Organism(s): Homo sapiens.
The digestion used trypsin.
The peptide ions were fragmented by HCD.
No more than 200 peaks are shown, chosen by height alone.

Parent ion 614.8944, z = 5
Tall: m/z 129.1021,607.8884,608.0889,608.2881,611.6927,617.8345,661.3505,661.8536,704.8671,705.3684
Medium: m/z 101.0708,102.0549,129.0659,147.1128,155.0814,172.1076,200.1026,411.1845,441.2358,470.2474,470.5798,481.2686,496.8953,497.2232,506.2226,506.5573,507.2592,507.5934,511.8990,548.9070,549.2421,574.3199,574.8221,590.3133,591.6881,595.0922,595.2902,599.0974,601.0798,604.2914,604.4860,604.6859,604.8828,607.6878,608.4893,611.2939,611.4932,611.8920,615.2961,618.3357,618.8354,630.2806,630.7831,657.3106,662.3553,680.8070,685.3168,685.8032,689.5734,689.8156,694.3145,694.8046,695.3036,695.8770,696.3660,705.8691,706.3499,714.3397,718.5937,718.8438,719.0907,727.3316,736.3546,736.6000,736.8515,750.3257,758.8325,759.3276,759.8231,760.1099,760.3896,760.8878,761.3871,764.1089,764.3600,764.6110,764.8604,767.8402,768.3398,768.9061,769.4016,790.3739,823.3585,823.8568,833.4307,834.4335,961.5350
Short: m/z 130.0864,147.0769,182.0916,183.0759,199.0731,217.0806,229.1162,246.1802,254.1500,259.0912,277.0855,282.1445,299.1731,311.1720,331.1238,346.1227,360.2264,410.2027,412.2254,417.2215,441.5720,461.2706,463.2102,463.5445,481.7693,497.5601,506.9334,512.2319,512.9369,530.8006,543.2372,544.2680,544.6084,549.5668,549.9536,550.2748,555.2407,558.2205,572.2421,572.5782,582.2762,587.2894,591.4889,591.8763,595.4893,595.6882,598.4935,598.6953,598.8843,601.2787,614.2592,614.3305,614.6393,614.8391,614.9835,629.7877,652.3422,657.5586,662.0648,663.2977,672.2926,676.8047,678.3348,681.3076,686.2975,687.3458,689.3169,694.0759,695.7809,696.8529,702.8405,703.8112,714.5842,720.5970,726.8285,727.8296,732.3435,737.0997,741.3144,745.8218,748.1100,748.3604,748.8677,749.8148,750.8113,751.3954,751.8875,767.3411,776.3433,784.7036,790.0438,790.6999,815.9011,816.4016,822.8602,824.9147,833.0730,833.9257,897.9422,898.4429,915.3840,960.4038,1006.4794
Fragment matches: 147.1128 y1, 246.1802 y2, 360.2264 y3, 461.2706 y4, 590.3133 y5, 833.4307 y7, 417.2215 y7(2+), 961.5350 y8, 481.2686 y8(2+), 530.8006 y9(2+), 574.3199 y10(2+), 617.8345 y11(2+), 412.2254 y11(3+), 661.3505 y12(2+), 441.2358 y12(3+), 704.8671 y13(2+), 470.2474 y13(3+), 512.9369 y14(3+), 897.9422 y16(2+), 790.0438 y21(3+), 200.1026 b2, 299.1731 b3, 767.8402 b13(2+), 129.1021 y1-H2O, 130.0864 y1-NH3, 816.4016 y7-NH3, 652.3422 y12-H2O(2+), 760.3896 y14-NH3(2+), 182.0916 b2-H2O, 183.0759 b2-NH3, 282.1445 b3-NH3, 410.2027 b4-H2O, 411.1845 b4-NH3, 558.2205 b5-NH3, 915.3840 b8-NH3, 629.7877 b11-H2O(2+), 630.2806 b11-NH3(2+), 694.3145 b12-H2O(2+), 694.8046 b12-NH3(2+), 758.8325 b13-H2O(2+), 759.3276 b13-NH3(2+), 822.8602 b14-H2O(2+), 823.3585 b14-NH3(2+), 101.0708 a1, 172.1076 a2, 611.2939 precursor-H2O(5+), 611.4932 precursor-NH3(5+), 199.0731 int SE-H2O, 217.0806 int SE, 229.1162 int VE, 259.0912 int EE, 277.0855 int EM[Oxidation], 346.1227 int SEE, 102.0549 imm E, 441.5720 y12(3+)+i, 470.5798 y13(3+)+i, 481.7693 y8(2+)+i, 574.8221 y10(2+)+i, 611.6927 precursor-NH3(5+)+i, 611.8920 precursor-NH3(5+)+2i, 618.3357 y11(2+)+i, 618.8354 y11(2+)+2i, 630.7831 b11-NH3(2+)+i, 661.8536 y12(2+)+i, 662.3553 y12(2+)+2i, 695.3036 b12-NH3(2+)+i, 705.3684 y13(2+)+i, 705.8691 y13(2+)+2i, 759.8231 b13-NH3(2+)+i, 760.8878 y14-NH3(2+)+i, 761.3871 y14-NH3(2+)+2i, 768.3398 b13(2+)+i, 790.3739 y21(3+)+i, 823.8568 b14-NH3(2+)+i, 834.4335 y7+i, 898.4429 y16(2+)+i
Candidates:
- QAVEM[Oxidation]KNDKSEEEQSSSSVKKDETNVK (90%)
Mods: oxidation on M5
Formula: C123H208N36O53S
Intensity explained: 56%
Taxon: Homo sapiens
Measured neutral mass: 3069.436 Da
Order taken from the database: Q1-A2, E4-K6, N7-E11, K21-D22